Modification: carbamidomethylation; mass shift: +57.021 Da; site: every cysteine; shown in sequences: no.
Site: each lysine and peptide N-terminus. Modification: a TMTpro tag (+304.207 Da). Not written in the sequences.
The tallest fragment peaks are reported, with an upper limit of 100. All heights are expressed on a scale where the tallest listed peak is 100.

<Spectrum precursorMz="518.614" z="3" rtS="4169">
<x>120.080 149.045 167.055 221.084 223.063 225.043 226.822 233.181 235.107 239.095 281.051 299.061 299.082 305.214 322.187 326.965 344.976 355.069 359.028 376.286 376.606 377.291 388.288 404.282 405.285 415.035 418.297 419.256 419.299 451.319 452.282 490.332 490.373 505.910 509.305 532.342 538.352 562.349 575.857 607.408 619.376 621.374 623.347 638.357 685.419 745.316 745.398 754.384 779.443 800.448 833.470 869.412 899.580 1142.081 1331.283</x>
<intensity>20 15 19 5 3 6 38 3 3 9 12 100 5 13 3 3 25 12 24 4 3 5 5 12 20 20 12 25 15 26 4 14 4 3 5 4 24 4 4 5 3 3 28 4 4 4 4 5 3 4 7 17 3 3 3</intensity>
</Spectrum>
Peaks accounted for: 451.319 (y1 +K), 538.352 (y2 +S), 685.419 (y3 +F), 800.448 (y4 +D), 452.282 (b1 +F), 509.305 (b2 +G), 623.347 (b4 +GG), 754.384 (b5 +M), 869.412 (b6 +D), 120.080 (immonium F), 305.214 (intact tag)
Ranking: {"FGGGMDFSK": "99%"}
Elemental formula: C58[13C]14H110N12[15N]4O19S | Bond coverage: 7 of 8 | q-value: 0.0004 | Protein: Lipoprotein (Bd0193, Q6MR99) | Measured neutral mass: 1552.820 Da

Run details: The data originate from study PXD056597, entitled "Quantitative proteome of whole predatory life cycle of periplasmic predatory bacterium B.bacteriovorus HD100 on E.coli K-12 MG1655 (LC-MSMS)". The sample comes from Bdellovibrio bacteriovorus HD100. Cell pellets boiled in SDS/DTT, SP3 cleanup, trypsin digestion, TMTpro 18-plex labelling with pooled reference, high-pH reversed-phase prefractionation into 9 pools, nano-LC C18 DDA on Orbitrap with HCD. Conditions of this sample: strain: HD100 and K-12 MG1655; material: cell pellet; genotype: wild type; medium: Ca/HEPES buffer. The peptides come from proteins digested with trypsin. Instrument: Orbitrap Fusion Lumos.